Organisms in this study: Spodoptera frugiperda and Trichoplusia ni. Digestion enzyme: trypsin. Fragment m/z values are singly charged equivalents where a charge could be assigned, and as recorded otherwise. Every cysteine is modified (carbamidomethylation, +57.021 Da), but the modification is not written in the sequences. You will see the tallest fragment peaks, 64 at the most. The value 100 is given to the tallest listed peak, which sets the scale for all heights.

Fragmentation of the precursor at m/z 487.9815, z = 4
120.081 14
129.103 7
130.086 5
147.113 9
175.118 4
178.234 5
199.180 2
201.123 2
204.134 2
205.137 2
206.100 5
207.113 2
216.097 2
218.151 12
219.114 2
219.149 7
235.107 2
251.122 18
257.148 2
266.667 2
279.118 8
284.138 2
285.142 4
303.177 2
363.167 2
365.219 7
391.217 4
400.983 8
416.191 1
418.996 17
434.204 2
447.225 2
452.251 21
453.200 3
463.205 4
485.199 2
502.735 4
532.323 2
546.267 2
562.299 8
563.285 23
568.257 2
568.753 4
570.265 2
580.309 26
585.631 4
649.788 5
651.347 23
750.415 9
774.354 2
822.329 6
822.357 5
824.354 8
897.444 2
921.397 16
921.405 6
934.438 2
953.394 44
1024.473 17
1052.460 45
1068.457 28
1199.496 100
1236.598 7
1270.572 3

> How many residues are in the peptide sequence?
17 amino acid residues.

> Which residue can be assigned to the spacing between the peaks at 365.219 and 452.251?
Measured gap 87.032 versus residue mass 87.032: a match to serine (S).

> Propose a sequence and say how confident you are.
  MFVDHGHEVM[Oxidation]VAQSFAK 0.90
  M[Oxidation]FVDHGHEVMVAQSFAK 0.10
These differ only in where the modification sits.

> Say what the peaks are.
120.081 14 F immonium
129.103 7 y1-H2O
130.086 5 y1-NH3
147.113 9 y1
175.118 4 ?
178.234 5 ?
199.180 2 ?
201.123 2 y2-NH3
204.134 2 ?
205.137 2 ?
206.100 5 ?
207.113 2 int. SF-CO
216.097 2 int. QS
218.151 12 y2
219.114 2 int. FA
219.149 7 ?
235.107 2 int. SF
251.122 18 a2
257.148 2 ?
266.667 2 ?
279.118 8 b2
284.138 2 ?
285.142 4 ?
303.177 2 ?
363.167 2 int. QSF
365.219 7 y3
391.217 4 ?
400.983 8 ?
416.191 1 ?
418.996 17 ?
434.204 2 int. AQSF
447.225 2 ?
452.251 21 y4
453.200 3 ?
463.205 4 ?
485.199 2 ?
502.735 4 ?
532.323 2 ?
546.267 2 ?
562.299 8 y5-H2O
563.285 23 y10++
568.257 2 ?
568.753 4 ?
570.265 2 ?
580.309 26 y5
585.631 4 ?
649.788 5 b11++
651.347 23 y6
750.415 9 y7
774.354 2 ?
822.329 6 ?
822.357 5 ?
824.354 8 b7
897.444 2 y8
921.397 16 ?
921.405 6 ?
934.438 2 ?
953.394 44 b8
1024.473 17 a9
1052.460 45 b9
1068.457 28 ?
1199.496 100 b10
1236.598 7 ?
1270.572 3 ?

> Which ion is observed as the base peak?
The ion observed at m/z 1199.496 is b10. It represents the first 10 residues (MFVDHGHEVM), charge 1+.